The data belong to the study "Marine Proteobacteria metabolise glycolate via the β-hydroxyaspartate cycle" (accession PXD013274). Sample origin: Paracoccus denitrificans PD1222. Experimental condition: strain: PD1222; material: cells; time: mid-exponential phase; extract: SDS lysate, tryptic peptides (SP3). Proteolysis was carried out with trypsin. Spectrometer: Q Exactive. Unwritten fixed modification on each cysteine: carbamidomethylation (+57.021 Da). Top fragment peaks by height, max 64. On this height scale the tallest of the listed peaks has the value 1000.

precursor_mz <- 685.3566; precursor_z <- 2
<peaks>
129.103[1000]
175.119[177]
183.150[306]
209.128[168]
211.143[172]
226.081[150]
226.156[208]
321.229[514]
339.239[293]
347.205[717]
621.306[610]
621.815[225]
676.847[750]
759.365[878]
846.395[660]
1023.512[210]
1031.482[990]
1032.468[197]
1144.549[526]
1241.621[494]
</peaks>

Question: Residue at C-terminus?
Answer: Arginine (R).

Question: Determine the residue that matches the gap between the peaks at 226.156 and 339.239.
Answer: gap=113.083; residue=leucine or isoleucine (L/I); residue mass=113.084

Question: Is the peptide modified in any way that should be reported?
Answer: No modification to report.

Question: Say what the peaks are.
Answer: 175.119 (y1 +R) | 347.205 (y3 +AT) | 759.365 (y7) | 846.395 (y8 +S) | 1031.482 (y10 +GQ) | 1144.549 (y11 +I) | 1241.621 (y12 +P) | 621.306 (y12^2) | 226.156 (b2 +KP) | 339.239 (b3 +I) | 1023.512 (b10) | 209.128 (b2-NH3) | 321.229 (b3-H2O) | 676.847 (p-NH3^2) | 183.150 (int PI-CO) | 211.143 (int PI)

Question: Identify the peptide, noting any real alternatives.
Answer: KPIGQSPAEDATR
P(correct): 0.99

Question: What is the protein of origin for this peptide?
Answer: Sec-independent protein translocase protein TatA (tatA, A1B0H4), residues 60 to 72.

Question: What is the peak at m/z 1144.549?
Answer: Ion y11 is the peak at m/z 1144.549: the last 11 residues (IGQSPAEDATR), charge 1+.

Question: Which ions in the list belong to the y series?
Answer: y1, y3, y7, y8, y10, y11 and y12.